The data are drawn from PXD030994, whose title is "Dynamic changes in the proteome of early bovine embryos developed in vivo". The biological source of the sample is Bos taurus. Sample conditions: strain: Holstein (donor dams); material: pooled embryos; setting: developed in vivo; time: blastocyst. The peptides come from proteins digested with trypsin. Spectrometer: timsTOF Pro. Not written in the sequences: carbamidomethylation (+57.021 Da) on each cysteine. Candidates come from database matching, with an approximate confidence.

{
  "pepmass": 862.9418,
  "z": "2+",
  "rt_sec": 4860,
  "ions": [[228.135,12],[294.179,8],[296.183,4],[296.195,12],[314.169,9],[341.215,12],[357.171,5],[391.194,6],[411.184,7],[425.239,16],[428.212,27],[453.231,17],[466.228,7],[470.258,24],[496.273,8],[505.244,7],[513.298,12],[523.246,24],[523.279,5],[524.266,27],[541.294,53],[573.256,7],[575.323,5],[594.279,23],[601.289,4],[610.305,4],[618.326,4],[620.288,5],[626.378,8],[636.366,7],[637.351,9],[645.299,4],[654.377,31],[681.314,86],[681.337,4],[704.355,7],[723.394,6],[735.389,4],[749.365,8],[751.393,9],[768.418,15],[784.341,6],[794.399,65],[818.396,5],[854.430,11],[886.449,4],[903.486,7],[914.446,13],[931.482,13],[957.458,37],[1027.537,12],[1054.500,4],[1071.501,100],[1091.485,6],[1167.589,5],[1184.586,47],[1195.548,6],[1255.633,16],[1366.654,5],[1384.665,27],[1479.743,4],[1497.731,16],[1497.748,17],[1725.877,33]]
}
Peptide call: LNLEAINYLSAGGDFK (confidence 0.98)
Modifications: none
Error: -5.2 ppm
Explained intensity: 80%
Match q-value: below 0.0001
Peaks accounted for: 228.135 [b2], 294.179 [y2], 314.169 [int LEA], 341.215 [b3], 357.171 [int NLE], 391.194 [y3-H2O], 428.212 [int NLEA], 453.231 [b4-NH3], 466.228 [y4], 470.258 [b4], 513.298 [a5], 523.246 [y5], 523.279 [b5-H2O], 524.266 [b5-NH3], 541.294 [b5], 594.279 [y6], 626.378 [a6], 636.366 [b6-H2O], 637.351 [b6-NH3], 654.377 [b6], 681.314 [y7], 751.393 [b7-NH3], 768.418 [b7], 794.399 [y8], 854.430 [precursor-NH3^2], 903.486 [a8], 914.446 [b8-NH3], 931.482 [b8], 957.458 [y9], 1027.537 [b9-NH3], 1071.501 [y10], 1184.586 [y11], 1255.633 [y12], 1366.654 [y13-H2O], 1384.665 [y13], 1479.743 [y14-H2O], 1497.748 [y14]